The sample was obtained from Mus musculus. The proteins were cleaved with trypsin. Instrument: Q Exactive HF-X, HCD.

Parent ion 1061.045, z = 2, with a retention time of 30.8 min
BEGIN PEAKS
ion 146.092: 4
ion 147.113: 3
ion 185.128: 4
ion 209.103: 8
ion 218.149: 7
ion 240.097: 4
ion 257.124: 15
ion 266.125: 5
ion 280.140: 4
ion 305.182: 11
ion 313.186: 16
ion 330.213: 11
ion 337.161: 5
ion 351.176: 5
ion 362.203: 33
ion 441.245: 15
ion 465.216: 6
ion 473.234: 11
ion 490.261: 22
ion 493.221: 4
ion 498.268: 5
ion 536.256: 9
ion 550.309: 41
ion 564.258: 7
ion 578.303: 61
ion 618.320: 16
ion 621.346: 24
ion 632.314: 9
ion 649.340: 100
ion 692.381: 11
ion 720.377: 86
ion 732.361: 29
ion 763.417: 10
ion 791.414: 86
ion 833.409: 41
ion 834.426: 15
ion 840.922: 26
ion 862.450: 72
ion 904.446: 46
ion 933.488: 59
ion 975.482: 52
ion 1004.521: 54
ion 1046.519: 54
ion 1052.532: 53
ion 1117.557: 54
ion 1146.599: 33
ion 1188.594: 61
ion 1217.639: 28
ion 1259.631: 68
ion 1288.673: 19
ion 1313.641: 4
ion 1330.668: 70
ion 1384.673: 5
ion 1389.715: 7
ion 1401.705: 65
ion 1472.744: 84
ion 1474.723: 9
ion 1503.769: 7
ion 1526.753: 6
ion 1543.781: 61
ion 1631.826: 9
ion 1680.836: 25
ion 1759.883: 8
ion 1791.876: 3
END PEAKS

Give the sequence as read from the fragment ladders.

The neutral mass of the precursor (m/z 1061.045, 2+) is 2120.075 Da.

Beginning at water plus a proton (19.018), read the y ions from the C-terminus:
y1 147.113: +128.095 = K
y2 218.149: +71.036 = A
y3 305.182: +87.033 = S
y4 362.203: +57.021 = G
y5 490.261: +128.058 = Q
y6 618.320: +128.059 = Q
y7 732.361: +114.041 = N
y8 833.409: +101.048 = T
y9 904.446: +71.037 = A
y10 975.482: +71.036 = A
y11 1046.519: +71.037 = A
y12 1117.557: +71.038 = A
y13 1188.594: +71.037 = A
y14 1259.631: +71.037 = A
y15 1330.668: +71.037 = A
y16 1401.705: +71.037 = A
y17 1472.744: +71.039 = A
y18 1543.781: +71.037 = A
y19 1680.836: +137.055 = H
Spacing between the final y ion and MH+: 440.25 = a gap (residues unknown)

b series, N-terminal end first, starting from the mass of a proton (1.007):
b2 185.128: +184.121 = a mass that would fit A + L/I
b3 313.186: +128.058 = Q
b4 441.245: +128.059 = Q
b5 578.303: +137.058 = H
b6 649.340: +71.037 = A
b7 720.377: +71.037 = A
b8 791.414: +71.037 = A
b9 862.450: +71.036 = A
b10 933.488: +71.038 = A
b11 1004.521: +71.033 = A
b13 1146.599: +142.078 = perhaps A + A
b14 1217.639: +71.040 = A
b15 1288.673: +71.034 = A
b16 1389.715: +101.042 = T
b17 1503.769: +114.054 = N
b18 1631.826: +128.057 = Q
b19 1759.883: +128.057 = Q

Together the steps give [gap 184.121]QQHAAAAAAAAAATNQQGSAK, with each open stretch written as its mass.

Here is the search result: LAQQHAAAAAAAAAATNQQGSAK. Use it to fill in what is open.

184.121 = LA (calculated 184.121)
The whole peptide comes to 2120.072 Da, against 2120.075 measured.

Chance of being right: 99%
Interpreted peaks: y1 = 147.113, y2 = 218.149, y3 = 305.182, y4 = 362.203, y5 = 490.261, y6 = 618.320, y7 = 732.361, y8 = 833.409, y9 = 904.446, y10 = 975.482, y11 = 1046.519, y12 = 1117.557, y13 = 1188.594, y14 = 1259.631, y15 = 1330.668, y16 = 1401.705, y17 = 1472.744, y18 = 1543.781, y19 = 1680.836, y19++ = 840.922, b2 = 185.128, b3 = 313.186, b4 = 441.245, b5 = 578.303, b6 = 649.340, b7 = 720.377, b8 = 791.414, b9 = 862.450, b10 = 933.488, b11 = 1004.521, b13 = 1146.599, b14 = 1217.639, b15 = 1288.673, b16 = 1389.715, b17 = 1503.769, b18 = 1631.826, b19 = 1759.883, y5-NH3 = 473.234, y15-NH3 = 1313.641, y16-NH3 = 1384.673, y18-NH3 = 1526.753, y20-NH3 = 1791.876, b6-NH3 = 632.314, a5 = 550.309, a6 = 621.346, a7 = 692.381, a8 = 763.417, p-NH3++ = 1052.532, int HA = 209.103, int QQ = 257.124, int QH = 266.125, int HAA = 280.140, int QHA = 337.161, int HAAA = 351.176, int AQQH = 465.216